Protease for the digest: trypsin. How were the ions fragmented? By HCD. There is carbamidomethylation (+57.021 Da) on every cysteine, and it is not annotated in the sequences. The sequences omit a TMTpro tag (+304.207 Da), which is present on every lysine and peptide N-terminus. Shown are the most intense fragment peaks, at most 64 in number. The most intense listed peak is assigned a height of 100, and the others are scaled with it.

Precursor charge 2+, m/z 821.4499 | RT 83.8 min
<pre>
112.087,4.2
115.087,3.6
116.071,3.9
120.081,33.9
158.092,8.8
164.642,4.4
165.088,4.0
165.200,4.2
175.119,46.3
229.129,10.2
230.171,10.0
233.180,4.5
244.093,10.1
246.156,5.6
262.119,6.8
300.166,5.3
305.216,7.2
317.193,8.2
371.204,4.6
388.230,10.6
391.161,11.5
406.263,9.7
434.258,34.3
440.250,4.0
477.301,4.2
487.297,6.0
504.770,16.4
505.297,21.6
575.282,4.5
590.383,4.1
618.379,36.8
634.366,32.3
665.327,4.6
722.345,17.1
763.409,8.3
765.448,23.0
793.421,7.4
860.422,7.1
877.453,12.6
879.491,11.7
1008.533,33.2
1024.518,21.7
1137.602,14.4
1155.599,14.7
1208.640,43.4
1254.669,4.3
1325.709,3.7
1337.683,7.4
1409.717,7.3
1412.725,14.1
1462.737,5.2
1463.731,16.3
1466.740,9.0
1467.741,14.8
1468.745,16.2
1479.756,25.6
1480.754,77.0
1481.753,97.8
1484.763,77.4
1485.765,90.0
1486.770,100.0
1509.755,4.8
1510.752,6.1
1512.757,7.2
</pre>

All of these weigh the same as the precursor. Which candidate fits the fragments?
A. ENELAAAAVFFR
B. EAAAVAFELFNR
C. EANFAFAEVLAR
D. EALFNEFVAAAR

The answer is EALFNEFVAAAR, option D.

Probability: 0.99
Fragment annotation: 112.09 -> Imm-R-NH3 | 120.08 -> Imm-F | 158.09 -> y1-NH3 | 175.12 -> y1 | 229.13 -> y2-NH3 | 244.09 -> internal NE | 246.16 -> y2 | 262.12 -> internal FN | 300.17 -> y3-NH3 | 305.22 -> cleaved tag | 317.19 -> y3 | 371.20 -> y4-NH3 | 388.23 -> y4 | 391.16 -> internal FNE | 406.26 -> a1 | 434.26 -> b1 | 477.30 -> a2 | 487.30 -> y5 | 505.30 -> b2 | 590.38 -> a3 | 618.38 -> b3 | 634.37 -> y6 | 763.41 -> y7 | 765.45 -> b4 | 860.42 -> y8-NH3 | 877.45 -> y8 | 879.49 -> b5 | 1008.53 -> b6 | 1024.52 -> y9 | 1137.60 -> y10 | 1155.60 -> b7 | 1208.64 -> y11 | 1254.67 -> b8 | 1325.71 -> b9